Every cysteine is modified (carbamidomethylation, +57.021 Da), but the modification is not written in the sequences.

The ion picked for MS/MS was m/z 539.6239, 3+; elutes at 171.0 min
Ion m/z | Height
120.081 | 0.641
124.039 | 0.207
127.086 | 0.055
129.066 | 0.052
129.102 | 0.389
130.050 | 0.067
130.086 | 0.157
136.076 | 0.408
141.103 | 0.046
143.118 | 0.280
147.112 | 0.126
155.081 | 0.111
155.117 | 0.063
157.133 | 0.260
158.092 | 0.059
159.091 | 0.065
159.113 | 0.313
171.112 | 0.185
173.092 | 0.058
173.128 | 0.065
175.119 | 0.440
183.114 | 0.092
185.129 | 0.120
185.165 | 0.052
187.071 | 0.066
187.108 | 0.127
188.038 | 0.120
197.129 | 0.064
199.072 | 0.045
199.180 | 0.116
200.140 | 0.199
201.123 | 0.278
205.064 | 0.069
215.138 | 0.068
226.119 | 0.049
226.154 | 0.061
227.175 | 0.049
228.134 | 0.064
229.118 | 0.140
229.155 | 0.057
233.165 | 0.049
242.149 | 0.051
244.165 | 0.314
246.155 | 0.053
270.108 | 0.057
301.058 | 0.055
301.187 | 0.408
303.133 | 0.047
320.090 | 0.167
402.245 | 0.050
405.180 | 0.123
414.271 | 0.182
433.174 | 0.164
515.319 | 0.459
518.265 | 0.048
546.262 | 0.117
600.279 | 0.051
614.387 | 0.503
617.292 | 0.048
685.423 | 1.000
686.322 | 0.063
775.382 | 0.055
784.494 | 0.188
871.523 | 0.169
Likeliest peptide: GM(+15.99)DILAESVAVTLGPK (99%)
Modifications: oxidation on M2
Precursor mass error: +0.5 ppm
Bonds covered: 14 of 15
Observed mass: 1615.850 Da
Stretches of unproven order: G1-M2
Fragment ions: 129.10 = y1-H2O, 130.09 = y1-NH3, 147.11 = y1, 205.06 = b2, 226.15 = y2-H2O, 244.17 = y2, 301.19 = y3, 320.09 = b3, 405.18 = a4, 414.27 = y4, 433.17 = b4, 515.32 = y5, 518.27 = a5, 546.26 = b5, 614.39 = y6, 617.29 = b6, 685.42 = y7, 784.49 = y8, 871.52 = y9

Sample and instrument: Sample details: organism: cyanobacterial consortium (Candidatus Phormidium alkaliphilum with heterotrophic bacteria); material: cell pellet; treatment: 13C-bicarbonate (2% 13C); setting: stirred photobioreactor, 16:8 h light:dark. Enzyme: trypsin. The mass spectrometer used was Q Exactive, with HCD as the fragmentation method.